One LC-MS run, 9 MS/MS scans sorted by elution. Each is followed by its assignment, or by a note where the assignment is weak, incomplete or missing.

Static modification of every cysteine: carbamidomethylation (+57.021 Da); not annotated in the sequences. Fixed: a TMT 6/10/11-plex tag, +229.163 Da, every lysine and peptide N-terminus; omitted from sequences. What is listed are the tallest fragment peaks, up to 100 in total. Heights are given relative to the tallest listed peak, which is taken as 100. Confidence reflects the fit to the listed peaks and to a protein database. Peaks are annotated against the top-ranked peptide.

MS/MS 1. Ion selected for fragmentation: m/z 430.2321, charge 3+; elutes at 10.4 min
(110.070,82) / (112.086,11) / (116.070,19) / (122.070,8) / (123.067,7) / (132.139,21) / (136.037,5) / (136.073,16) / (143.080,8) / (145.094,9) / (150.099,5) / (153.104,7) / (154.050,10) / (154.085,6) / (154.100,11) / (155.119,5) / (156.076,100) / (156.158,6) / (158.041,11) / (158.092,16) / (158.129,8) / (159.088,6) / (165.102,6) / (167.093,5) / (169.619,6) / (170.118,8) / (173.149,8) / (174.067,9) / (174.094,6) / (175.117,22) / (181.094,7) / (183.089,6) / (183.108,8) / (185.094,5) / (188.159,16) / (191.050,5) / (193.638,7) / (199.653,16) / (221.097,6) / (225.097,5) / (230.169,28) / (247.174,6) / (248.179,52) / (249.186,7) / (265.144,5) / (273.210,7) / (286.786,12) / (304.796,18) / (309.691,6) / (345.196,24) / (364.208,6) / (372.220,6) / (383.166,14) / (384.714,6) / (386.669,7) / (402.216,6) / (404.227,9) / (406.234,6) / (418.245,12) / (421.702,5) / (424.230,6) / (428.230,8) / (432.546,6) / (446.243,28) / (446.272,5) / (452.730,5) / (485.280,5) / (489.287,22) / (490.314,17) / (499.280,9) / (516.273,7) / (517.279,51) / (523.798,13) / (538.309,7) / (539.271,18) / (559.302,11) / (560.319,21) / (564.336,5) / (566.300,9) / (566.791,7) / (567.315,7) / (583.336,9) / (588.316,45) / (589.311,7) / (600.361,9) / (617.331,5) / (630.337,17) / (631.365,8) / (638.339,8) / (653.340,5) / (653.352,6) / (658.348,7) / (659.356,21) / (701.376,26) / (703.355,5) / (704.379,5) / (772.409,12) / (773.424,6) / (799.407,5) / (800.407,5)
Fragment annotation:
y5 517.279
y6 588.316
y4 446.243
b5 701.376
y7 659.356
b4 630.337
y1-NH3 158.092
b6 772.409
b3 559.302
y4-H2O 428.230
p-H2O^3 424.230
Assignment: AEEAAAAAEAR (weak, 60%)

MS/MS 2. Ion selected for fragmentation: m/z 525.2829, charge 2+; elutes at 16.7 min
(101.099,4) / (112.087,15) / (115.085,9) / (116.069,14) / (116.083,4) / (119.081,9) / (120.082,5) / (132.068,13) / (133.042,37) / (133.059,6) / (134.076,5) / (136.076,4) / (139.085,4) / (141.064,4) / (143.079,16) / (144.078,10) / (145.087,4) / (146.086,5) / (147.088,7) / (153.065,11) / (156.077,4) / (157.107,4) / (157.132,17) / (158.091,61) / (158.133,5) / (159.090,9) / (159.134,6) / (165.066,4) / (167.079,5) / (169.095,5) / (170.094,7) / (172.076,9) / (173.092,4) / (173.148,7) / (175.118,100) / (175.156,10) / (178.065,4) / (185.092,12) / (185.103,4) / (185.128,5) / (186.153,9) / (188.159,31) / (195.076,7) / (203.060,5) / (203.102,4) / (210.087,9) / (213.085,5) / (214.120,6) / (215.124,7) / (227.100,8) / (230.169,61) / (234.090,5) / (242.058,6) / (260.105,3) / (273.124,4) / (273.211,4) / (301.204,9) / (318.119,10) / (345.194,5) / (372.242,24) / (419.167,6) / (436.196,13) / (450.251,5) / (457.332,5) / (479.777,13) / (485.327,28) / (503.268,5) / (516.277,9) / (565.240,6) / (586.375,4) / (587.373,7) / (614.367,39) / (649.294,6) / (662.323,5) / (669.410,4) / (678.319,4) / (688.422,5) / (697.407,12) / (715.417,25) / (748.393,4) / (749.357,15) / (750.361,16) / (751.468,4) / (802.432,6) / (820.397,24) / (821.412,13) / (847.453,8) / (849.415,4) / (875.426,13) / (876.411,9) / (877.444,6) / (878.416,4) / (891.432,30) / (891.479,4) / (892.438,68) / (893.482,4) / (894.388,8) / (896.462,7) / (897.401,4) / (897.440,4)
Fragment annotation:
y1 175.118
y1-NH3 158.091
intact tag 230.169
b4 614.367
C(cam) immonium 133.042
b3 485.327
b5 715.417
b2 372.242
R-NH3 immonium 112.087
y6 749.357
y3 436.196
b5-H2O 697.407
y2-NH3 318.119
b1 301.204
p-H2O^2 516.277
y3-NH3 419.167
y4 565.240
a3 457.332
y1-H2O 157.107
a4 586.375
y5 678.319
a1 273.211
Assignment: AALETCR (moderate, 80%)

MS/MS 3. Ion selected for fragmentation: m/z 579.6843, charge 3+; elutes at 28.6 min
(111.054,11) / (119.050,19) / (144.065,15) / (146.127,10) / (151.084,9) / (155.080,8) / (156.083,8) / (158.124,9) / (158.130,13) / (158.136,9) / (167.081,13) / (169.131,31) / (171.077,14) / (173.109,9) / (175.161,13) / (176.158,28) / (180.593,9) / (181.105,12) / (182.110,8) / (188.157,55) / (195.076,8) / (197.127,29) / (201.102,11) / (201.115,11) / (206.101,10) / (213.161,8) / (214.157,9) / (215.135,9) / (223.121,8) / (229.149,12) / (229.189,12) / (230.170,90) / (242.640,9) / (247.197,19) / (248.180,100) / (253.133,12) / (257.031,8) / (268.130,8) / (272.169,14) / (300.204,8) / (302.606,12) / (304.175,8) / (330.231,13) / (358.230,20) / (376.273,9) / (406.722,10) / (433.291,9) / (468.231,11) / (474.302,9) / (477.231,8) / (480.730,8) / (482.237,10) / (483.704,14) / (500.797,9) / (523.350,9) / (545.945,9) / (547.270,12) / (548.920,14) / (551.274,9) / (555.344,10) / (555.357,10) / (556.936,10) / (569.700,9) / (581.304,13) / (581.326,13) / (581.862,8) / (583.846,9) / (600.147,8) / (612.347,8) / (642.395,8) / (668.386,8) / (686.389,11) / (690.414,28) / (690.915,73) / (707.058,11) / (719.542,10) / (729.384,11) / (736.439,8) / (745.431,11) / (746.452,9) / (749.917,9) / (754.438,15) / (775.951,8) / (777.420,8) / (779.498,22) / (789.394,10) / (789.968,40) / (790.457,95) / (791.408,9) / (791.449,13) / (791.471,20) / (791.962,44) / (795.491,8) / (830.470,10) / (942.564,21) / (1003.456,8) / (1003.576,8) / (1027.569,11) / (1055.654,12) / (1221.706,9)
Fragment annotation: no ion series assigned
Assignment: none found

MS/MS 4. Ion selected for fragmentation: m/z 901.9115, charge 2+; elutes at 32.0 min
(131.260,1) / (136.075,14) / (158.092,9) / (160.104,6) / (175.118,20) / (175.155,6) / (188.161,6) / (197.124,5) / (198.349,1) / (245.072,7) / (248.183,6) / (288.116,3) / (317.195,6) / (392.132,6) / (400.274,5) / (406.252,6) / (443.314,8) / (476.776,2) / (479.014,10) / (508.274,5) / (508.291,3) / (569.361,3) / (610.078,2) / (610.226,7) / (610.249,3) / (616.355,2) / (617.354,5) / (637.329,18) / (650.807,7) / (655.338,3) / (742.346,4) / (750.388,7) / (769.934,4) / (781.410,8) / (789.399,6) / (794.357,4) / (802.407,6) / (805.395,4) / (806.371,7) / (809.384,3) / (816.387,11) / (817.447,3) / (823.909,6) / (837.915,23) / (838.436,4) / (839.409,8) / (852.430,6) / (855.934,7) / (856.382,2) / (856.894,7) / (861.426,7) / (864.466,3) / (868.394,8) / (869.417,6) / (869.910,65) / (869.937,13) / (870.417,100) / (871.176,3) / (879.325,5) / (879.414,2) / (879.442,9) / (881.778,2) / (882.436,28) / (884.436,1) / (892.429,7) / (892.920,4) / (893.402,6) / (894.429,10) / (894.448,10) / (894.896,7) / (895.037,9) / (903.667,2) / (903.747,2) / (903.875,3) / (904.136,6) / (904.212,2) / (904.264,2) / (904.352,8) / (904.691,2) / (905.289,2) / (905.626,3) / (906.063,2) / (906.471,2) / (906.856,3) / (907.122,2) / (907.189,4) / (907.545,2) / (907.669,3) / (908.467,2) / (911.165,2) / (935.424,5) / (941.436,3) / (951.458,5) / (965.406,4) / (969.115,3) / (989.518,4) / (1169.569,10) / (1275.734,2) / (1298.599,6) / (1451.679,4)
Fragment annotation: no ion series assigned
Assignment: unidentified

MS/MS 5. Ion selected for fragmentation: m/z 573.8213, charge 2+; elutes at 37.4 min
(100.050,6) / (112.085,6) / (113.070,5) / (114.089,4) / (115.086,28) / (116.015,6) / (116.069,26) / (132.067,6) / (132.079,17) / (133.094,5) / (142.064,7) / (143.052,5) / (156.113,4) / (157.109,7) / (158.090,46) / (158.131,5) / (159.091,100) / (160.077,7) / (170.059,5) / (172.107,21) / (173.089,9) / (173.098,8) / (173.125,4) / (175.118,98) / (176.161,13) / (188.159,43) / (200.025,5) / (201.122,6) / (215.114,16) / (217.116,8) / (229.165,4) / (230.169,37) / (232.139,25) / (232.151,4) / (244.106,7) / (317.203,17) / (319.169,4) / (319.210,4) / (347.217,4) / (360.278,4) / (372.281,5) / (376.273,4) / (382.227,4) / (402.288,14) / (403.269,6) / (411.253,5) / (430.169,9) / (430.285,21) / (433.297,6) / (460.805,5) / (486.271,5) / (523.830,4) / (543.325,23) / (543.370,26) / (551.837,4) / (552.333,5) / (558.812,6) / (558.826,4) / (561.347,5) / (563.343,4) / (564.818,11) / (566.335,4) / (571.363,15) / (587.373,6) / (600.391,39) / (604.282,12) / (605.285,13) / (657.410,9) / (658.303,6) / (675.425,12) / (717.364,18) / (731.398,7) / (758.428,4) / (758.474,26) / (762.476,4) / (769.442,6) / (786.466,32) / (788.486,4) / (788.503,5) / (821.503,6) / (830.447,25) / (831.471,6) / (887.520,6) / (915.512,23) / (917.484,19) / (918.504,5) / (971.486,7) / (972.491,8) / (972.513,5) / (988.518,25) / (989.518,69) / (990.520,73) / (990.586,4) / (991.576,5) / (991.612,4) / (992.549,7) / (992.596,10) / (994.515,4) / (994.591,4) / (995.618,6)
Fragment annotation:
W immonium 159.091
y1 175.118
y1-NH3 158.090
b4 600.391
intact tag 230.169
b5 786.466
b3 543.370
a5 758.474
y7 830.447
y2 232.139
b6 915.512
b2 430.285
y6 717.364
b1 317.203
y2-NH3 215.114
a2 402.288
y5 604.282
p-H2O^2 564.818
int. GWEG 430.169
y1-H2O 157.109
R-NH3 immonium 112.085
a6 887.520
Assignment: SIIGWEGR (strong, 85%)

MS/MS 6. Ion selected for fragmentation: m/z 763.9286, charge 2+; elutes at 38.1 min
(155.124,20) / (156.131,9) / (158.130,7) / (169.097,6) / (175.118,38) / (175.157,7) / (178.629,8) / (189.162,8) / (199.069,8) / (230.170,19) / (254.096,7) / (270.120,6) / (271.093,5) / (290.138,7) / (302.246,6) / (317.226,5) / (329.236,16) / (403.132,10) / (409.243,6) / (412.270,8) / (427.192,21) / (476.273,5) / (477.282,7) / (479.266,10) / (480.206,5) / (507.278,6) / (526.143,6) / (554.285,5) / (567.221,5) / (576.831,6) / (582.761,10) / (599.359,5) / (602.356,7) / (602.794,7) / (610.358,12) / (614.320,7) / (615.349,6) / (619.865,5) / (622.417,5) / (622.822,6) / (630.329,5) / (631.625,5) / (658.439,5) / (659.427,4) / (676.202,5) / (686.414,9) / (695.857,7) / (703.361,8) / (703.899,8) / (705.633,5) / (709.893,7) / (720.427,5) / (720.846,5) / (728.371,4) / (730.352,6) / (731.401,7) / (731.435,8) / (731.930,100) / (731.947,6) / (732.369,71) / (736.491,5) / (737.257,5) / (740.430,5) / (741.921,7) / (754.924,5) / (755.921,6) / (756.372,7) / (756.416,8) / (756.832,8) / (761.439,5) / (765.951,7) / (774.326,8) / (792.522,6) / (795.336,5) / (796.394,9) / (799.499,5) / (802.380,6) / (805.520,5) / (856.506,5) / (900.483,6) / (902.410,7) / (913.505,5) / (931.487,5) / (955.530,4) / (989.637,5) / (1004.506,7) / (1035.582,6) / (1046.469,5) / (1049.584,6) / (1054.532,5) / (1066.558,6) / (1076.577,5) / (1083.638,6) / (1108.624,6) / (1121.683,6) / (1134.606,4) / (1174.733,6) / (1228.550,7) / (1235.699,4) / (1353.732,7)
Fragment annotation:
p-CH4SO^2 731.930
y1 175.118
y4-NH3 427.192
intact tag 230.170
b1 329.236
b4 686.414
b8 1083.638
b6 856.506
b2 476.273
p-H2O^2 754.924
b5 799.499
y7 728.371
Assignment: VM(+15.99)PIIGLNPGDR (moderate, 80%)

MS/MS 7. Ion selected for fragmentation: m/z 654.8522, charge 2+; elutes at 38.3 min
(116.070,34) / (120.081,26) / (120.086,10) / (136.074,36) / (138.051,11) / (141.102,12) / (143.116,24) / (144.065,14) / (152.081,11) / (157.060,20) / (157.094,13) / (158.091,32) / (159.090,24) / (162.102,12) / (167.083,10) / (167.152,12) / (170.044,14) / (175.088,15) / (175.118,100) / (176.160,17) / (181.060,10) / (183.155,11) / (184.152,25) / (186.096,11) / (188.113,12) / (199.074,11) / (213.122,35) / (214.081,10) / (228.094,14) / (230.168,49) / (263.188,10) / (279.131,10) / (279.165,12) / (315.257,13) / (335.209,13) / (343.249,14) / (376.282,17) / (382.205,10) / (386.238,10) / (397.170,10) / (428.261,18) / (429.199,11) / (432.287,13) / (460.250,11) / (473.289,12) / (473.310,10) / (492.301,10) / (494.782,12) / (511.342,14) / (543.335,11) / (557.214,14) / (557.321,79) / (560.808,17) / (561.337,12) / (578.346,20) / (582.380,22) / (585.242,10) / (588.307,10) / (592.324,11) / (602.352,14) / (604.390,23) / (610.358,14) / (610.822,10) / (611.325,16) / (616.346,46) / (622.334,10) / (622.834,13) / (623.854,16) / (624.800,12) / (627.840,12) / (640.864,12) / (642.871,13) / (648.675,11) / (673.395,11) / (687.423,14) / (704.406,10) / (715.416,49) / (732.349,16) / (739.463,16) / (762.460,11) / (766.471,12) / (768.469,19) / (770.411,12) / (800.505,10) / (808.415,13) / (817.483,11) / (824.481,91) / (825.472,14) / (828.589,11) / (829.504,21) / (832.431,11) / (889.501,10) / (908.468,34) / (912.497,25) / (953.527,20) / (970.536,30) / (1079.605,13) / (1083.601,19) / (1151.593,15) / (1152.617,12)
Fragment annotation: no ion series assigned
Assignment: no confident match

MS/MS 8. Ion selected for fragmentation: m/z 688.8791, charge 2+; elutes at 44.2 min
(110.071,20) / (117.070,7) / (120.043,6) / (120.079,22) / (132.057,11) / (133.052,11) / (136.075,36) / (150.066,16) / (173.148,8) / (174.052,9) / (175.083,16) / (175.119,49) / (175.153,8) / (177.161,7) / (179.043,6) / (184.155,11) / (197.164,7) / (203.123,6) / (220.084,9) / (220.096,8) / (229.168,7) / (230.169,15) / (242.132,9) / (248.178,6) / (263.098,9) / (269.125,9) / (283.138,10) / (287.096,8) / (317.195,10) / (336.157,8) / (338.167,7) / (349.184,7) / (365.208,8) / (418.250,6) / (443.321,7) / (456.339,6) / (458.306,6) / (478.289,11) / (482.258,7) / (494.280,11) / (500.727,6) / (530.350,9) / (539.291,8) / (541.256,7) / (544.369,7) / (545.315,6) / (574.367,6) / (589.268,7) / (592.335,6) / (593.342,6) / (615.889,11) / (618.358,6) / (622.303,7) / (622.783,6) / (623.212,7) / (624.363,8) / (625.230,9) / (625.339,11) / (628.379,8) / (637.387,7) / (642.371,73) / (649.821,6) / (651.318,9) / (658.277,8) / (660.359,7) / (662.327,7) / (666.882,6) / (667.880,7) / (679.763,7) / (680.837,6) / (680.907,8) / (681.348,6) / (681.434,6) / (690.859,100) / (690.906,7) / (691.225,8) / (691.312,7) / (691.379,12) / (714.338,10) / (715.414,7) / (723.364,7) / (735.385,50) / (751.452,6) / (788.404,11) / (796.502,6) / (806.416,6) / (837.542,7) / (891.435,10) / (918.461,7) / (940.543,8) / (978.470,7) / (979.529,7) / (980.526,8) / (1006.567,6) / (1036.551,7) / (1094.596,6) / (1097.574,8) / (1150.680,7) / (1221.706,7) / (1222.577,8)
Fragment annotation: no ion series assigned
Assignment: no confident match

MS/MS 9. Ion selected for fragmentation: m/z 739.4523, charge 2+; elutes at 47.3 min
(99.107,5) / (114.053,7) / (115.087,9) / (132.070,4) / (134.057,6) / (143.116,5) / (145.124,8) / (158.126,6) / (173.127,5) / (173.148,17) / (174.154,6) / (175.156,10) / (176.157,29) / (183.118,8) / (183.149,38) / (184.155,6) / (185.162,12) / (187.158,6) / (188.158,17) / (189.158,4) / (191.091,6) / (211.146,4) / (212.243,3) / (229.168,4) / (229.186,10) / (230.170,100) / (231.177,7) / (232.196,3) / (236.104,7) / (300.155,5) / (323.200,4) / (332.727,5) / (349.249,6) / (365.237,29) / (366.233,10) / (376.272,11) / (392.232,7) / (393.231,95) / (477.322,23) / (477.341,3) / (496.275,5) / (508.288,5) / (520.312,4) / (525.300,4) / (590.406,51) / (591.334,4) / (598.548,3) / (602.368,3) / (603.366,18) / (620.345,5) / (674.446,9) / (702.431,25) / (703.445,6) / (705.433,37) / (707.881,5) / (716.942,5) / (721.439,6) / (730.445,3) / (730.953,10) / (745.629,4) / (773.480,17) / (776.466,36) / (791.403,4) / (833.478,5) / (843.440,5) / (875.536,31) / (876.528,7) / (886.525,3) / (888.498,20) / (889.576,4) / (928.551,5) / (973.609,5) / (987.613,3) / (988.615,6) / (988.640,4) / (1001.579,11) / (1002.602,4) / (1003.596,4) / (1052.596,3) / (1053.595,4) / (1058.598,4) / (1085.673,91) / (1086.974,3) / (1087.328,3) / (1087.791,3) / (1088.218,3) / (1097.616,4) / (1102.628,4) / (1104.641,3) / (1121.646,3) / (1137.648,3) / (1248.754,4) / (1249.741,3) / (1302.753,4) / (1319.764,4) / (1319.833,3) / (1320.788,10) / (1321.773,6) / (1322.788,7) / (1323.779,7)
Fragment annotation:
intact tag 230.170
y3 590.406
y4 705.433
y6 875.536
y2 477.322
b6 888.498
b3 603.366
b5 773.480
b7 1001.579
y1 376.272
p-NH3^2 730.953
b8 1102.628
p-H2O^2 730.445
Assignment: LLM(+15.99)AVDLTK (very weak, 35%)

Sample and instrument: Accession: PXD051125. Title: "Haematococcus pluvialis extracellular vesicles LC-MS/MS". Sample conditions: organism: Haematococcus pluvialis; material: extracellular vesicles from culture medium; treatment: high light (350 µmol/m2/s) and sodium acetate (45 mM) stress; extract: exosome protein extraction kit, tryptic peptides; method: TMT labelling, HPLC fractionation, LC-MS/MS. Proteins were digested with trypsin.